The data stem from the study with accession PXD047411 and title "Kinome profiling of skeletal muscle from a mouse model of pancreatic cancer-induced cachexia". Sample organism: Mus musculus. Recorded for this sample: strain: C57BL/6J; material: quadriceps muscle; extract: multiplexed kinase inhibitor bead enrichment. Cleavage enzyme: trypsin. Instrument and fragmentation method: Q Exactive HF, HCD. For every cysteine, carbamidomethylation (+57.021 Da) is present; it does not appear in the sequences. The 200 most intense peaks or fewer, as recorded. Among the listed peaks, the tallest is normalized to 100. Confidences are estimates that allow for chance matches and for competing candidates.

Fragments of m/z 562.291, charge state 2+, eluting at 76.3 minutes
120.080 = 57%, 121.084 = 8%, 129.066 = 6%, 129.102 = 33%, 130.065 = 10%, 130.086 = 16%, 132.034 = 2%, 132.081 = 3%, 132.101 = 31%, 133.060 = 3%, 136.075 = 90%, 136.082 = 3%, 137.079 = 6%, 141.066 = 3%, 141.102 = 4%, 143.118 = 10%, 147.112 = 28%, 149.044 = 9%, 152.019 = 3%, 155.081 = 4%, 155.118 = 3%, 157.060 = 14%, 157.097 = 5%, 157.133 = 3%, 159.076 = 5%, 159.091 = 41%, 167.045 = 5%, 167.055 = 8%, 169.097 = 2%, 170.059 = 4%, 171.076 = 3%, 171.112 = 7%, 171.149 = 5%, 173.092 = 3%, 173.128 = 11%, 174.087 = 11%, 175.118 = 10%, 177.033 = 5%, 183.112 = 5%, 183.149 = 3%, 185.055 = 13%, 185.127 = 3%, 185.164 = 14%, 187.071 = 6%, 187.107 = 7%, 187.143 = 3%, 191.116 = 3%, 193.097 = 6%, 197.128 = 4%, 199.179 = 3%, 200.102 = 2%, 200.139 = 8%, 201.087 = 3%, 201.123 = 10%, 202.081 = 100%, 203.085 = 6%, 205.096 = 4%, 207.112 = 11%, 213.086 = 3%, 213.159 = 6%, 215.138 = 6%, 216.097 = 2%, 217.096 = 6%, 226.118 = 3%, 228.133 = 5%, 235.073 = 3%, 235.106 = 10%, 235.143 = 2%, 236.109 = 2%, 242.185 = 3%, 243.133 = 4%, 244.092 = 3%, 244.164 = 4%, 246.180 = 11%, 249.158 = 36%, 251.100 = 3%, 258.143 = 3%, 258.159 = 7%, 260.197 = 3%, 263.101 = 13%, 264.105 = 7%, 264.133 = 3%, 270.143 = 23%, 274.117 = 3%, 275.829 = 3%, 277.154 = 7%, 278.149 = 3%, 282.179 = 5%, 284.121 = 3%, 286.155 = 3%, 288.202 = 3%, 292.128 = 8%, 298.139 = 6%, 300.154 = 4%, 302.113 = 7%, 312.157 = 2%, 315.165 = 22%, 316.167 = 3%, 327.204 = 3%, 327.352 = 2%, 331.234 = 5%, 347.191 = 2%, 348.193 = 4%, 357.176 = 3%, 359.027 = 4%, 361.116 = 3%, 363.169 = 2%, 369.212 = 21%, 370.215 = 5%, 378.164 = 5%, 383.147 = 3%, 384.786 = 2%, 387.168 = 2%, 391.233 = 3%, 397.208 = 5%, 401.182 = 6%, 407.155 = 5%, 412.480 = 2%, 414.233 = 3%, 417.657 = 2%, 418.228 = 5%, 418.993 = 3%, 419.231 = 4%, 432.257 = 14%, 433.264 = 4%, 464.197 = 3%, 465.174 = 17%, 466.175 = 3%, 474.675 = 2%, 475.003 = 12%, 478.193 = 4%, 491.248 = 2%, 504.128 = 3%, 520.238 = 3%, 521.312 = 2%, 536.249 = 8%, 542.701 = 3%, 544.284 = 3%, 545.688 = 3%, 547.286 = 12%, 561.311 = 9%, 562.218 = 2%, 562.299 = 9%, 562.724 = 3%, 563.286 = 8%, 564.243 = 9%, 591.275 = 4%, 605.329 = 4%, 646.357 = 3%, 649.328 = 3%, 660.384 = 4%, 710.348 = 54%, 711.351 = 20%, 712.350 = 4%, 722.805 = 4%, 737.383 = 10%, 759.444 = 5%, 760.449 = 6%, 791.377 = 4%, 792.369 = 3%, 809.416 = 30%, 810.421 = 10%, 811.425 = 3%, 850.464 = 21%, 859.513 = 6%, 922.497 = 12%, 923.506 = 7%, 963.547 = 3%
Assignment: SNLVYDWVK
Confidence in the match: almost certain
Lower-ranked matches: nothing close
Mods: none; Molecular formula: C53H78N12O15; Bond coverage: 7 of 8; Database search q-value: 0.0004; Observed mass: 1122.567 Da; Specificity: one end was not made by the enzyme; Order not shown by the fragments: S1-N2
Interpreted peaks: y1+ 147.112, y2+ 246.180, y3+ 432.257, y4+ 547.286, y5+ 710.348, y6+ 809.416, y7+ 922.497, b2+ 202.081, b3+ 315.165, b4+ 414.233, y1-H2O+ 129.102, y1-NH3+ 130.086, b2-NH3+ 185.055, b3-NH3+ 298.139, b4-NH3+ 397.208, a2+ 174.087, int. LV-CO 185.164, int. NL-CO 200.139, int. LV 213.159, int. NL 228.133, int. WV-CO 258.159, int. DW-CO 274.117, int. WV 286.155, int. DW 302.113, int. NLV 327.204, int. VYD 378.164, int. DWV 401.182, int. YDW 465.174, int. LVYD 491.248, int. VYDW 564.243, imm Y 136.075, imm W 159.091, imm Y M+1 137.079, b2+ M+1 203.085, b3+ M+1 316.167, y3+ M+1 433.264, int. YDW M+1 466.175, y5+ M+1 711.351, y5+ M+2 712.350, y6+ M+1 810.421, y6+ M+2 811.425, y7+ M+1 923.506